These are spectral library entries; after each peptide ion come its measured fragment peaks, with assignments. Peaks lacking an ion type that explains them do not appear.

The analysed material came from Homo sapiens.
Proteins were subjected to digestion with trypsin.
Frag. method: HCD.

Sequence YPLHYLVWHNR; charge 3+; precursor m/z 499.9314
110.072 [58] = imm(H)
136.076 [100] = imm(Y)
159.092 [38] = imm(W)
175.120 [20] = y1
213.615 [8] = y3²⁺
233.129 [8] = a2
251.151 [16] = internal LH
273.135 [8] = internal HY-CO
289.163 [11] = y2
301.131 [13] = internal HY
348.204 [11] = internal PLH
414.215 [9] = internal LHY
426.222 [29] = y3
445.577 [11] = y10³⁺
511.268 [11] = b4
562.793 [20] = y8²⁺
612.303 [39] = y4
711.371 [21] = y5
787.416 [7] = b6
824.454 [24] = y6
987.519 [28] = y7
Confidence: 99%